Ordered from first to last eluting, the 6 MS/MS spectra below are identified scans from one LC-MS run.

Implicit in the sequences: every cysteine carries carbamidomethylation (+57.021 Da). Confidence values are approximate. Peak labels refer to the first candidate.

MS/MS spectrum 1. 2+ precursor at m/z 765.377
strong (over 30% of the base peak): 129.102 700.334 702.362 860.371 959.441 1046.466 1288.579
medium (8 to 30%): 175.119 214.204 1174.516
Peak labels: y1 +R = 175.12 | y6 = 700.33 | y7 +C = 860.37 | y8 +V = 959.44 | y9 +S = 1046.47 | y10 +Q = 1174.52 | y11 +N = 1288.58
Likeliest peptide: IKNQSVCPENNAR, probability 0.99
Mods: only the fixed ones | Share of listed intensity explained: 63% | Bonds covered: 7 of 12 | Protein match: Vitellogenin domain-containing protein (DPMN_085284, A0A9D3YGL5) | Measured neutral mass: 1528.739 Da

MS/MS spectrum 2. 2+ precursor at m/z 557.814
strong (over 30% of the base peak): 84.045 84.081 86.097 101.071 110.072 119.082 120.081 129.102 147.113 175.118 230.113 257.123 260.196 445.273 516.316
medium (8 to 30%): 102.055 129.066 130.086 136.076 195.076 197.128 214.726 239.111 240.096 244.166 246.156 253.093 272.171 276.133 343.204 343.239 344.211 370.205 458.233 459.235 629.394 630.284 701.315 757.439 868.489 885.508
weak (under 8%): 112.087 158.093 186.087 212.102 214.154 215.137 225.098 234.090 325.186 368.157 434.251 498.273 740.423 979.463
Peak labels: y1 +K = 147.11 | y2 +L = 260.20 | y4 +GQ = 445.27 | y5 +A = 516.32 | y6 +I = 629.39 | y8 +QQ = 885.51 | b2 +TQ = 230.11 | y1-18 = 129.10 | y1-17 = 130.09 | y7-17 = 740.42 | y8-17 = 868.49 | b2-18 = 212.10 | internal AGQ = 257.12 | internal QQI = 370.21 | immonium Q-17 = 84.05 | immonium K-17 = 84.08 | immonium L/I = 86.10 | immonium Q = 101.07
Likeliest peptide: TQQQIAGQLK, probability 0.99
Mods: none | Share of listed intensity explained: 51% | Bonds covered: 6 of 9 | Protein match: RNA-binding protein 42 (DPMN_176341, A0A9D4E838) | Measured neutral mass: 1113.613 Da

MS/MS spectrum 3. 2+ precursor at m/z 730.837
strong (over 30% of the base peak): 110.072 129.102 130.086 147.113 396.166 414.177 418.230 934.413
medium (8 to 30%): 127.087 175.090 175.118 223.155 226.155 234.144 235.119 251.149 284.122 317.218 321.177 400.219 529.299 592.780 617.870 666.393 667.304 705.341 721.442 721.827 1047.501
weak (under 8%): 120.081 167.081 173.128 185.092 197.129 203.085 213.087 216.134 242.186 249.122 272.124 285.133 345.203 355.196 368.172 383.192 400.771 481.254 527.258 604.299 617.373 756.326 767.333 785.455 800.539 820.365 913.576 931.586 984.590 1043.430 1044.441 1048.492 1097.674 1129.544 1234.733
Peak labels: y1 +K = 147.11 | y2 +S = 234.14 | y3 +S = 321.18 | y4 +P = 418.23 | y6 +GE = 604.30 | y7 +T = 705.34 | y8 +D = 820.37 | y9 +N = 934.41 | y10 +L = 1047.50 | y11^2+ +H = 592.78 | b3 +EFH = 414.18 | b4 +L = 527.26 | b6 +ND = 756.33 | b9 +TGE = 1043.43 | y1-18 = 129.10 | y1-17 = 130.09 | y2-18 = 216.13 | y4-18 = 400.22 | b3-18 = 396.17 | a2 = 249.12 | parent-18^2+ = 721.83 | internal PS-18 = 167.08 | internal PS = 185.09 | internal HL-28 = 223.16 | internal HL = 251.15 | internal PSS = 272.12 | internal GEP = 284.12 | internal FH = 285.13 | immonium H = 110.07 | immonium F = 120.08 | b9 M+1 = 1044.44
Likeliest peptide: EFHLNDTGEPSSK, probability 0.99
Mods: none | Share of listed intensity explained: 69% | Bonds covered: 10 of 12 | Protein match: SET protein (DPMN_149812, A0A9D4FEH6) | Measured neutral mass: 1459.659 Da

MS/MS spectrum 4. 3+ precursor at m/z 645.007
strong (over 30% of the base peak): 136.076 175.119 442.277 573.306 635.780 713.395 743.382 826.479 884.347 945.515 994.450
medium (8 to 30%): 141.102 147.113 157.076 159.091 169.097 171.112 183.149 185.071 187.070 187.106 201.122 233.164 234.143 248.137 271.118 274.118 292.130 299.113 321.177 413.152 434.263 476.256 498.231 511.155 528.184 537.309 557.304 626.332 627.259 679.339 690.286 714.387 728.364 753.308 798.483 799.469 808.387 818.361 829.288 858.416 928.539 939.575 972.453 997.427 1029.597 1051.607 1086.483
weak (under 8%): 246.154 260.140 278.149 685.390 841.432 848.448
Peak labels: y1 +K = 147.11 | y2 +S = 234.14 | y3 +S = 321.18 | y4 +I = 434.26 | y7 +GGM = 679.34 | y8 +E = 808.39 | y10 +GE = 994.45 | b6 = 713.40 | b7 +L = 826.48 | b16-18^2+ = 841.43 | a7 = 798.48
Likeliest peptide: VRIESQLIGEEGGMISSK, probability 0.99
Mods: none | Share of listed intensity explained: 19% | Bonds covered: 9 of 17 | Protein match: Ankyrin (DPMN_032705, A0A9D4RI74) | Measured neutral mass: 1931.999 Da

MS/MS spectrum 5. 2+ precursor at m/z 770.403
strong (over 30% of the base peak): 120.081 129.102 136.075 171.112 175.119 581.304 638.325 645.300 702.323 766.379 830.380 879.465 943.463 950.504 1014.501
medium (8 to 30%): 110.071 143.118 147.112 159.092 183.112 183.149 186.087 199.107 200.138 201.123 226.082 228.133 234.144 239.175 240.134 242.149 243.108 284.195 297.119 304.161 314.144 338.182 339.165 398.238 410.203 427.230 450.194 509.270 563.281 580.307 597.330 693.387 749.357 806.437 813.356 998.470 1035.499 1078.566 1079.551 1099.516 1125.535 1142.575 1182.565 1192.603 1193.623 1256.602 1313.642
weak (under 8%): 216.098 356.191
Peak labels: y1 +R = 175.12 | y2 +E = 304.16 | y5 +PPM[+15.9949] = 645.30 | y6 +G = 702.32 | y7 +Q = 830.38 | y8 +L = 943.46 | y9 +A = 1014.50 | y11 +NQ = 1256.60 | b2 +GL = 171.11 | b3 +L = 284.20 | b4 +N = 398.24 | b6 +QA = 597.33 | y5-64 = 581.30 | y6-64 = 638.33 | y7-64 = 766.38 | y7-17 = 813.36 | y8-64 = 879.47 | y9-64 = 950.50 | y10-64 = 1078.57 | y10-17 = 1125.54 | y11-64 = 1192.60 | b5-17 = 509.27 | b6-17 = 580.31 | b7-17 = 693.39 | a2 = 143.12 | internal NQA = 314.14 | internal LNQ = 356.19 | internal LNQA = 427.23
Likeliest peptide: GLLNQALQGPPM[+15.9949]ER, probability 0.99
Mods: oxidation on M12 | Share of listed intensity explained: 63% | Bonds covered: 10 of 13 | Protein match: Uncharacterized protein (DPMN_062237, A0A9D4HHL6) | Measured neutral mass: 1538.791 Da

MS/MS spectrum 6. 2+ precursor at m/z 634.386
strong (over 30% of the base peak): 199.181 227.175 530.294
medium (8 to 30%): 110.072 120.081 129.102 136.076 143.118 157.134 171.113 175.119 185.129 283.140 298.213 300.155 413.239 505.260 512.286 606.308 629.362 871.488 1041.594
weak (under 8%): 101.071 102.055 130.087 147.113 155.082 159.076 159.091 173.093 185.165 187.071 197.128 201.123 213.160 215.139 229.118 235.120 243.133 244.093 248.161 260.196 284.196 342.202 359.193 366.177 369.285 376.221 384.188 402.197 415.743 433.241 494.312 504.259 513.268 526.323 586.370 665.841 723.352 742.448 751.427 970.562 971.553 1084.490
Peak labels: y1 +K = 147.11 | y2 +T = 248.16 | y3 +Q = 376.22 | y4 +G = 433.24 | y5 +P = 530.29 | y6 +V = 629.36 | y7 +L = 742.45 | y8 +E = 871.49 | y9 +V = 970.56 | y10 +A = 1041.59 | b2 +II = 227.18 | b3 +A = 298.21 | b5 +VE = 526.32 | y1-18 = 129.10 | y1-17 = 130.09 | y3-17 = 359.19 | y5-18 = 512.29 | y5-17 = 513.27 | a2 = 199.18 | internal AV-28 = 143.12 | internal PG = 155.08 | internal IA-28 = 157.13 | internal AV = 171.11 | internal IA = 185.13 | internal LV-28 = 185.17 | internal VP = 197.13 | internal VE-28 = 201.12 | internal LV = 213.16 | internal EL-28 = 215.14 | internal VE = 229.12 | internal EL = 243.13 | internal PGQ = 283.14 | internal IAV = 284.20 | internal AVE = 300.16 | internal VEL = 342.20 | internal PGQT = 384.19 | internal IAVE = 413.24 | immonium Q = 101.07 | immonium E = 102.06
Likeliest peptide: IIAVELVPGQTK, probability 0.99
Mods: none | Share of listed intensity explained: 74% | Bonds covered: 10 of 11 | Protein match: Transglutaminase-like domain-containing protein (DPMN_169876, A0A9D4DXB5) | Measured neutral mass: 1266.757 Da

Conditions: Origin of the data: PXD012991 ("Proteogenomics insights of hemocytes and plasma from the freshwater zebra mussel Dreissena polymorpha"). Source species: Dreissena polymorpha. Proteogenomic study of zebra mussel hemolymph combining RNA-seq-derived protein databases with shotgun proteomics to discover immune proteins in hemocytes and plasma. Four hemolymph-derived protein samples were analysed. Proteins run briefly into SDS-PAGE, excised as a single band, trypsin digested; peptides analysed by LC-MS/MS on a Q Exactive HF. Proteins were digested with trypsin.